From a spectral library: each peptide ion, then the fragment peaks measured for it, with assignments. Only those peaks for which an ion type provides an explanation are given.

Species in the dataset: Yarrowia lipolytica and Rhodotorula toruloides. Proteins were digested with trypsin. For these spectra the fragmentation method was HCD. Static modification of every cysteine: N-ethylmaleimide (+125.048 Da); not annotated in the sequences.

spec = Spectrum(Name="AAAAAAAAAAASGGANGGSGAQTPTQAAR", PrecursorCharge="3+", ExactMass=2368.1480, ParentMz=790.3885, peak_mz=[643.351,744.398,872.455,498.266,427.229,569.304,356.192,640.340,1000.513,711.377,285.154,1201.584,214.117,1087.543,782.412,1315.628,1144.571,943.490,143.080,175.118,328.196,856.401,794.374,246.154], rel_int=[100,55,52,50,45,44,43,42,36,31,29,25,25,19,16,15,15,12,12,11,10,10,10,9], label=["y6","y7","y8","b7","b6","b8","b5","b9","y10","b10","b4","y13","b3","y11","b11","y14","y12","y9","b2","y1","a5","y20-H2O 2+","y18 2+","y2"])
Est. probability: 99%

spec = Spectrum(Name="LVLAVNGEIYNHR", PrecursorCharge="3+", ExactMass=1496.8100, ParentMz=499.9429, peak_mz=[643.335,185.164,1002.472,551.274,213.158,586.793,888.431,501.740,702.367,589.283,136.074,157.132,185.127,634.822,1101.539,175.118,284.196,542.764,112.086,692.873], rel_int=[100,94,52,46,39,38,36,34,27,25,24,22,20,17,16,13,12,12,10,10], label=["y11 2+","a2","y8","y9 2+","b2","y10 2+","y7","y8 2+","y5","y4","imm(Y)","int(LA-CO)","int(LA)","y11-NH3 2+","y9","y1","int(VLA)","y9-NH3 2+","imm(R-NH3)","y12 2+"])
Est. probability: 99%

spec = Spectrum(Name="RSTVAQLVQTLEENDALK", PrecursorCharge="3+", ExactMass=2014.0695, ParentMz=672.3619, peak_mz=[756.434,643.350,818.386,1032.518,855.503,1160.577,931.470,378.721,1143.551,983.561,689.345,666.357,322.178,1142.562,542.808,533.804,515.293,428.255,827.507,728.438,560.301,1084.608,571.785,147.112,444.256,228.133], rel_int=[100,83,66,60,58,52,44,37,29,23,23,20,20,19,19,19,18,15,14,14,12,12,11,10,10,9], label=["b7","b6","y7","y9","b8","y10","y8","b7 2+","y10-NH3","b9","y6","parent-H2O 3+","b6 2+","y10-H2O","b10 2+","b10-H2O 2+","b5","b8 2+","a8","a7","y5","b10","y10-H2O 2+","y1","b4","int(VQ)"])
Est. probability: 99%

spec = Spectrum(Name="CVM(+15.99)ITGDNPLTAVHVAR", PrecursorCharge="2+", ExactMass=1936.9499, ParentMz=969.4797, peak_mz=[475.166,964.575,482.283,963.573,689.298,1350.711,1078.613,1249.666,1077.606,328.131,960.978,588.253,246.154,345.222,652.386,581.349,753.438,560.257,300.138,175.118], rel_int=[100,68,58,57,42,40,38,37,35,33,33,31,29,28,26,24,18,15,13,11], label=["b3","y9 M+1","y4","y9","b5","y13","y10 M+1","y12","y10","b2","parent-NH3 2+","b4","y2","y3","y6","y5","y7","a4","a2","y1"])
Est. probability: 99%